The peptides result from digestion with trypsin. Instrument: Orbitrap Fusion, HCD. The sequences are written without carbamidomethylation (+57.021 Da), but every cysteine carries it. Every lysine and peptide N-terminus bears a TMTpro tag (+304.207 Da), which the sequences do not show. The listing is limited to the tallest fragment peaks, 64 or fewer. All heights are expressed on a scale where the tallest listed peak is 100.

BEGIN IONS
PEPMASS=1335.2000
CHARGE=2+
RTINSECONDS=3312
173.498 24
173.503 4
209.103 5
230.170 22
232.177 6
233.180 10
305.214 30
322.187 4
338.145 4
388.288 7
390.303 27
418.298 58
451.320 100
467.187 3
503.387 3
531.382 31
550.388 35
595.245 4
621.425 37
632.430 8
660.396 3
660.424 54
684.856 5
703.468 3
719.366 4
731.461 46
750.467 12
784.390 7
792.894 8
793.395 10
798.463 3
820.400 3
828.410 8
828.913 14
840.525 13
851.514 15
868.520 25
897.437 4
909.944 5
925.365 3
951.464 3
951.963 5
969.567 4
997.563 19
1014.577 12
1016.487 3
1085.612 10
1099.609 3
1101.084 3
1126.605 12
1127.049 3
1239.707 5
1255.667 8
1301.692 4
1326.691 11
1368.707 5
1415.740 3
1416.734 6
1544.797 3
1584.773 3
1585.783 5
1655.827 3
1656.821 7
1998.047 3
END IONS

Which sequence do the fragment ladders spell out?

Precursor at m/z 1335.2000 and 2+, hence neutral mass 2668.385 Da.

y series from the C-terminal end, starting value H2O + H+ (19.018):
y1 451.320: +432.302 = K(+304.21)
y2 550.388: +99.068 = V
y3 621.425: +71.037 = A
y4 750.467: +129.042 = E
y5 851.514: +101.047 = T
y6 1014.577: +163.063 = Y
y7 1085.612: +71.035 = A
y9 1301.692: +216.080 = a gap, perhaps D + T, or E + S
y10 1415.740: +114.048 = N
How far from the last y ion to MH+? 1253.65 = a gap, left open

Beginning at a proton (1.007), read the b ions from the N-terminus:
b1 418.298: +417.291 = L/I with the terminal +304.21
b2 531.382: +113.084 = L/I
b3 660.424: +129.042 = E
b4 731.461: +71.037 = A
b5 868.520: +137.059 = H
b6 997.563: +129.043 = E
b7 1126.605: +129.042 = E
b9 1368.707: +242.102 = a gap, perhaps N + Q
b11 1584.773: +216.066 = a gap, perhaps D + T, or E + S
b12 1655.827: +71.054 = A

Across the two ladders, b 1126.605 to the complement of y 1415.740: 128.06 = Q

Sequence with mass gaps: LLEAHEEQN{216.066}AYTEAVK. I and L are not distinguished.

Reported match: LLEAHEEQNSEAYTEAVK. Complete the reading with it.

216.066: SE, 216.075 by calculation
Calculated mass 2668.384 Da; observed 2668.385 Da.

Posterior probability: 0.99
Fragment annotation: 209.103 = AH internal; 305.214 = tag ion; 338.145 = EAH internal; 390.303 = a1; 418.298 = b1; 451.320 = y1; 467.187 = EAHE internal; 503.387 = a2; 531.382 = b2; 550.388 = y2; 621.425 = y3; 632.430 = a3; 660.424 = b3; 684.856 = b9^2; 703.468 = a4; 719.366 = b10-H2O^2; 731.461 = b4; 750.467 = y4; 792.894 = b11^2; 793.395 = b11^2+i; 828.410 = b12^2; 828.913 = b12^2+i; 840.525 = a5; 851.514 = y5; 868.520 = b5; 909.944 = b13^2; 951.464 = b14-H2O^2; 951.963 = b14-NH3^2; 969.567 = a6; 997.563 = b6; 1014.577 = y6; 1085.612 = y7; 1126.605 = b7; 1301.692 = y9; 1326.691 = parent-NH3^2; 1368.707 = b9; 1415.740 = y10; 1584.773 = b11; 1585.783 = b11+i; 1655.827 = b12